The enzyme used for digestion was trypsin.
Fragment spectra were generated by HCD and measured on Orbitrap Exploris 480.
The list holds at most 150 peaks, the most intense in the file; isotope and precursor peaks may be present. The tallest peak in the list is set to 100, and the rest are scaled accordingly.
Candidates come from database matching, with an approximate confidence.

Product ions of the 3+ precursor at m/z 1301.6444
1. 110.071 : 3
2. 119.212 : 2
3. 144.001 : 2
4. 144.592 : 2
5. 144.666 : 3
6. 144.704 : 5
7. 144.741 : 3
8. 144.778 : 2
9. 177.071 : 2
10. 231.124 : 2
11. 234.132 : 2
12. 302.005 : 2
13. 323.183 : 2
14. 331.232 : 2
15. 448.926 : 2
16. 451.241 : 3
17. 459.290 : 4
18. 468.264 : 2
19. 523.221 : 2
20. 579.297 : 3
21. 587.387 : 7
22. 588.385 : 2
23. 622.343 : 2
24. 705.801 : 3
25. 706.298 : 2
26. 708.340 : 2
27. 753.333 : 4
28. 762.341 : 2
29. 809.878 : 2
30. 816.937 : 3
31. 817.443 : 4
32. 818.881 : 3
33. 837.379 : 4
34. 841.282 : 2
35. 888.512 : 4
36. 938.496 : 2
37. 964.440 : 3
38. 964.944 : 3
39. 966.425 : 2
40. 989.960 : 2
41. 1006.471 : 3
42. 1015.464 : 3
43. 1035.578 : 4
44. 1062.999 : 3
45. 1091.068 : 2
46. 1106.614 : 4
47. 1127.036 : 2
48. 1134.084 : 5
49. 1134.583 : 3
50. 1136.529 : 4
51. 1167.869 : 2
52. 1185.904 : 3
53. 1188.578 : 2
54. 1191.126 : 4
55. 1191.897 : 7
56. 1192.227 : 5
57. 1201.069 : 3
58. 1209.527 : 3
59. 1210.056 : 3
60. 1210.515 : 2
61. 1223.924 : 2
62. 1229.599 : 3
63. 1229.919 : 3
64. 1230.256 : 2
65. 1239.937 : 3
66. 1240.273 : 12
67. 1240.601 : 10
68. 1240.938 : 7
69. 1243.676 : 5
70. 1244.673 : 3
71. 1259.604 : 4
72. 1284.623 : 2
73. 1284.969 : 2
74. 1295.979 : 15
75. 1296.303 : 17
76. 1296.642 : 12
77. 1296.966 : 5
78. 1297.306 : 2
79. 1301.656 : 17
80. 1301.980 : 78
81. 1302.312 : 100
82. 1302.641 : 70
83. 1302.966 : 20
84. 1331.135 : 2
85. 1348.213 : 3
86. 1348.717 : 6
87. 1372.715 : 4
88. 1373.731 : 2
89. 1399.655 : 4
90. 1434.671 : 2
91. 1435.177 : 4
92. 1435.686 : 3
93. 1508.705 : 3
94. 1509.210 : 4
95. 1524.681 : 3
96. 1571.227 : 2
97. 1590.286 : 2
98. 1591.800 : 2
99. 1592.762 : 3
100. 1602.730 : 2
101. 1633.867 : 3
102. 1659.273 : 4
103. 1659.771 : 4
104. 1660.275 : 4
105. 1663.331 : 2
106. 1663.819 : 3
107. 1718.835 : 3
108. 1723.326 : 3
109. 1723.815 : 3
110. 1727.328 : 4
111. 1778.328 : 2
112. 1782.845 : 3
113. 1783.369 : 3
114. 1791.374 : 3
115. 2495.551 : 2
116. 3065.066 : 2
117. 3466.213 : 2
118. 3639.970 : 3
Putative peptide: GKHQQEEENEGGSILSGFTLEFLEHAFSVDKQIAK [secure]
Elemental formula: C172H264N46O58 | Calculated mass: 3901.9123 Da | Precursor error: -0.2 ppm | Bonds covered: 20 of 34 | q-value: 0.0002 | Order taken from the database: G1-K2, N9-S13, S16-F18, T19-E21, F22-L23, S28-D30, I33-K35
Ion assignments: imm(H) = 110.071; b3 = 323.183; y3 = 331.232; b4 = 451.241; y4 = 459.290; internal HQQE = 523.221; b5 = 579.297; y5 = 587.387; y11^2+ = 622.343; b13^2+ = 705.801; b13^2+ iso1 = 706.298; b6 = 708.340; b14-H2O^2+ = 753.333; b14^2+ = 762.341; b15-H2O^2+ = 809.878; y14^2+ = 816.937; y14^2+ iso1 = 817.443; b15^2+ = 818.881; b7 = 837.379; y8 = 888.512; b18^2+ = 964.440; b18^2+ iso1 = 964.944; b8 = 966.425; y9 = 1035.578; b20-NH3^2+ = 1062.999; y10 = 1106.614; b21-H2O^2+ = 1127.036; y20^2+ = 1134.084; y20^2+ iso1 = 1134.583; y33^3+ = 1239.937; y11 = 1243.676; y11 iso1 = 1244.673; precursor-NH3^3+ = 1295.979; precursor-NH3^3+ iso1 = 1296.303; precursor-NH3^3+ iso2 = 1296.642; precursor-NH3^3+ iso3 = 1296.966; y12 = 1372.715; b26^2+ = 1434.671; b26^2+ iso1 = 1435.177; b26^2+ iso2 = 1435.686; b29-NH3^2+ = 1592.762; b32-NH3^2+ = 1778.328